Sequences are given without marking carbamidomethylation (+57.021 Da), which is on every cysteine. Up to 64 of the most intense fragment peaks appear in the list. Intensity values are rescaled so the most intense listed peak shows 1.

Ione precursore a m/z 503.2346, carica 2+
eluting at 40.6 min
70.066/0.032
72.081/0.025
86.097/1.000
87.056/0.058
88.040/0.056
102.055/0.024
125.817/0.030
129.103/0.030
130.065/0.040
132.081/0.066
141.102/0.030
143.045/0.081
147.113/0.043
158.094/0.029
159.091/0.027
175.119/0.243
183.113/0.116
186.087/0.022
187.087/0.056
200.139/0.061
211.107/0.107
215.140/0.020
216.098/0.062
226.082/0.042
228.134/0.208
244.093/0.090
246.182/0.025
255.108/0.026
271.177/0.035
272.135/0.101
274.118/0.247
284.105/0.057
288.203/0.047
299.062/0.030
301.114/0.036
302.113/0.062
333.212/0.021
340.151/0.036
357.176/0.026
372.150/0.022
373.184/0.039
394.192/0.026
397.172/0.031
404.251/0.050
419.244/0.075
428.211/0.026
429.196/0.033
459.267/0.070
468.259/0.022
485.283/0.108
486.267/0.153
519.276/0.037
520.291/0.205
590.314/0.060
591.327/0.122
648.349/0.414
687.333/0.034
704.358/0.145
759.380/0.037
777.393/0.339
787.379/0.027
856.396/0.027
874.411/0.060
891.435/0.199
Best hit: DWNADASVK
Certainty: 0.99
Mods: none; Formula: C43H64N12O16; Calculated mass: 1004.4563 Da; Mass error: -1.7 ppm; Matched intensity: 17%; Bond coverage: 7 of 8; Protein: Endoglucanase 1 (PBR_1769, D8DW58)
Peak labels: {"72.08": "V immonium", "87.06": "N immonium", "88.04": "a1", "129.10": "y1-H2O", "147.11": "y1", "159.09": "W immonium", "246.18": "y2", "274.12": "a2", "284.11": "b2-H2O", "302.11": "b2", "333.21": "y3", "404.25": "y4", "519.28": "y5", "590.31": "y6", "687.33": "y7-NH3", "704.36": "y7"}
Likely interfering peptide: INEGATMIR [z=2] - y1 175.12, b2 228.13, y2 288.20, b3 357.18, y3 419.24, y4 520.29, y5 591.33, y6 648.35, y7 777.39, y8 891.44

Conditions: The sample was prepared from Segatella baroniae B14. Digestion of the proteins employed trypsin. Instrument used: Q Exactive HF. Fragmentation used: HCD.